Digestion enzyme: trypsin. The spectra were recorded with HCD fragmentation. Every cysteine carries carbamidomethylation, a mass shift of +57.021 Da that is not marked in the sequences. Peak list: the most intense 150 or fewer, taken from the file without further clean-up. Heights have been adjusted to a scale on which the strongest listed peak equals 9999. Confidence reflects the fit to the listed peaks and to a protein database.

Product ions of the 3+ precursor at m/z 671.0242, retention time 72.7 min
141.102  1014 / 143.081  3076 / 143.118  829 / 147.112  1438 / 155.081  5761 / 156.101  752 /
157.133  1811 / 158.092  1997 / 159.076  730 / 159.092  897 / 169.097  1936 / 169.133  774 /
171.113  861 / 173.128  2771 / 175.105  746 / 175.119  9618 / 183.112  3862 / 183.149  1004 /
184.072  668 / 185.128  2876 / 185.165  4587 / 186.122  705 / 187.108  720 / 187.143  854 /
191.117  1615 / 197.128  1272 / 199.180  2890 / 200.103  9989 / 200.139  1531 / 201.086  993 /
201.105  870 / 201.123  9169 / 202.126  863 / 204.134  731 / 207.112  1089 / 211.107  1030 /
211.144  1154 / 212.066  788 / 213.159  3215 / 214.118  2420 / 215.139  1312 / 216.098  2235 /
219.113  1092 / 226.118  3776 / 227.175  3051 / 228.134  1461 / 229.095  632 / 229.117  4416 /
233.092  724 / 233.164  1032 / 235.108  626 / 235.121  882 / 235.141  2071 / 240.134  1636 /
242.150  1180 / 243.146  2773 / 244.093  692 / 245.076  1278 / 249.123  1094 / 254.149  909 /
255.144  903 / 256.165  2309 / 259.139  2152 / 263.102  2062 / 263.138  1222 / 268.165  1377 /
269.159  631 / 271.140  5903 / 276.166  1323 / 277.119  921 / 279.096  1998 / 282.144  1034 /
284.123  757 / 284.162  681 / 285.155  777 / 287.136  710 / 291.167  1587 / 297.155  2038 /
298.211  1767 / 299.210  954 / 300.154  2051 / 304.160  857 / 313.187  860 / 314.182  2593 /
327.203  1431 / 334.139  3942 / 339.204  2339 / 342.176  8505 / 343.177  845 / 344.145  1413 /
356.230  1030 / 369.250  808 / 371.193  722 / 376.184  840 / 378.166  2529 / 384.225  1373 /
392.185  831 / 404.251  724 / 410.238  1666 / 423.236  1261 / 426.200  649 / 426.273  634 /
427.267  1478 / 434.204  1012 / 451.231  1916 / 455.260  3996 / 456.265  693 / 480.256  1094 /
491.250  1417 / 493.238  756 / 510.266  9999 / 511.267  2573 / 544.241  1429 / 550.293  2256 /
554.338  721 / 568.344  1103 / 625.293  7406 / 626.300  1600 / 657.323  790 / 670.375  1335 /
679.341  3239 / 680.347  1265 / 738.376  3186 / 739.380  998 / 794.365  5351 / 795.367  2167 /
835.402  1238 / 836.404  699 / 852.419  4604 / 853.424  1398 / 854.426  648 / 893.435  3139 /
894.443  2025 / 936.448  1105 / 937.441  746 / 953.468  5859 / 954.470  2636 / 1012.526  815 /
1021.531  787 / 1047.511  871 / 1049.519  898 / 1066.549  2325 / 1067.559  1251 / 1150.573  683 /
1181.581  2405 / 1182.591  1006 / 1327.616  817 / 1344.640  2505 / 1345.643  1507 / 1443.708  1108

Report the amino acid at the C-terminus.
Arginine, R.

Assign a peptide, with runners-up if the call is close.
GAAAAIIVYDITNLDSFTR
Confidence: 99%
Close rivals: none close

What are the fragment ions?
y1	175.119
y2	276.166
y3	423.236
y4	510.266
y5	625.293
y6	738.376
y7	852.419
y8	953.468
y9	1066.549
y10	1181.581
y11	1344.640
y12	1443.708
b3	200.103
b4	271.140
b5	342.176
b6	455.260
b7	568.344
y1-NH3	158.092
y2-NH3	259.139
y4-NH3	493.238
y8-NH3	936.448
y9-NH3	1049.519
y11-NH3	1327.616
a4	243.146
a5	314.182
a6	427.267
int AAA	214.118
int AAI	256.165
int AAAA	285.155
int AII	298.211
int AAAI	327.203
int AAII	369.250
int VYD	378.166
int IVYD	491.250
b3 isotope	201.105
b5 isotope	343.177
b6 isotope	456.265
y4 isotope	511.267
y5 isotope	626.300
y6 isotope	739.380
y7 isotope	853.424
y7 2nd isotope	854.426
y8 isotope	954.470
y9 isotope	1067.559
y10 isotope	1182.591
y11 isotope	1345.643

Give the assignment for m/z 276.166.
The peak at m/z 276.166 comes from y2, that is, the last 2 residues (TR), charge 1+.

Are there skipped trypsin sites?
No.